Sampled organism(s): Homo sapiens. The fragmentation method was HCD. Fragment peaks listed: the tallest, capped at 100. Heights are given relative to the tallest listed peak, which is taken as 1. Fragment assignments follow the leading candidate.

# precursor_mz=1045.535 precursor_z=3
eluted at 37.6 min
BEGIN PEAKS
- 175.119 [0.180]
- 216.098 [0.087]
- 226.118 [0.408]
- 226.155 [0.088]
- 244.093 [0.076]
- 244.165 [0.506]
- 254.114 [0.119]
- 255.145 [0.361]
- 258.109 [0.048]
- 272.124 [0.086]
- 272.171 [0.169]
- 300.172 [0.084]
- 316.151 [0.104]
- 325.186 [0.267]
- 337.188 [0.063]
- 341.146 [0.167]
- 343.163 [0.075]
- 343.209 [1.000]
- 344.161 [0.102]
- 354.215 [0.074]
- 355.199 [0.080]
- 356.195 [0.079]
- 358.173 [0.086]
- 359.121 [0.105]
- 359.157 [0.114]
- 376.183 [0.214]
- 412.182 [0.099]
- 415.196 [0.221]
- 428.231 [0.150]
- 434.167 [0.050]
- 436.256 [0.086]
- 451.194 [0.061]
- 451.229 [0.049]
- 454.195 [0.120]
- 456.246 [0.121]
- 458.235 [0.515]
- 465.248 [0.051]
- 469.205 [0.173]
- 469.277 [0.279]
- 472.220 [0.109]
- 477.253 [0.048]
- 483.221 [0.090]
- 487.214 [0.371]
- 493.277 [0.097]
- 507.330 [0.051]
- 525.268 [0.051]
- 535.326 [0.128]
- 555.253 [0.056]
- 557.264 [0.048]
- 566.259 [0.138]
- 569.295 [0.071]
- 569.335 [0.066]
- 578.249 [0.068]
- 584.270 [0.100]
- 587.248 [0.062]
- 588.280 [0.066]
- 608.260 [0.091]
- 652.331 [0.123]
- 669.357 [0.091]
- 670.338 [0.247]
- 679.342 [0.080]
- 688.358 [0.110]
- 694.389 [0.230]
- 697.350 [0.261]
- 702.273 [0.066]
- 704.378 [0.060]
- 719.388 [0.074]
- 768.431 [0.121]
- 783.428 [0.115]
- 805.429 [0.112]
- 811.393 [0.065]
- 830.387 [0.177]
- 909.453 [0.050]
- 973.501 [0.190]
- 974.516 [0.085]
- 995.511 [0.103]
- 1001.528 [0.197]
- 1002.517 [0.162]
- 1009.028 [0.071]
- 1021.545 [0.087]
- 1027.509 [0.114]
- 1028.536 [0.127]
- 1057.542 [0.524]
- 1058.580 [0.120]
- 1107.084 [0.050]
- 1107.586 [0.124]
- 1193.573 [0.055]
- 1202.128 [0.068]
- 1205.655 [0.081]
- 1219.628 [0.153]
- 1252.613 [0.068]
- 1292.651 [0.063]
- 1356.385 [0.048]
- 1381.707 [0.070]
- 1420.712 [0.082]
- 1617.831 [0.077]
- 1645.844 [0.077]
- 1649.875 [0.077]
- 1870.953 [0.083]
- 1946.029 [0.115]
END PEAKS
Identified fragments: y2+ +PK 244.165, y4+ +PQ 469.277, y6+ +PQ 694.389, y9+ +HVQ 1058.580, y10+ +F 1205.655, y17++ 973.501, y18++ +A 1009.028, y19++ +P 1057.542, y20++ +V 1107.084, y22++ +PQ 1219.628, b3+ +PSS 272.124, b4+ +S 359.157, b5+ +Q 487.214, b6+ +P 584.270, b7+ +L 697.350, b10+ +PQV 1021.545, y2-H2O+ 226.155, y3-H2O+ 354.215, y3-NH3+ 355.199, y7-NH3+ 805.429, b3-H2O+ 254.114, b4-H2O+ 341.146, b5-H2O+ 469.205, b6-H2O+ 566.259, b7-H2O+ 679.342, a7+ 669.357, int PQV 325.186, int PAPA 337.188, int QTQ 358.173, int AQSQ 415.196, int QPLP 436.256, int QPQP 451.229, int PAPAQ 465.248, int PQVPA 493.277, int PLPQV 535.326, y20++ isotope 1107.586
ID: PSSSQPLPQVPAPAQSQTQFHVQPQPQPK [0.99]
Elemental formula: C139H216N40O43
Theoretical neutral mass: 3133.5945 Da
Share of listed intensity explained: 41%
Bond coverage: 14 of 28
Organism: Homo sapiens
Order not fixed by the main ion series: P1-S3, P8-Q9, P13-Q19, H21-Q23, P24-Q25, P26-Q27, P28-K29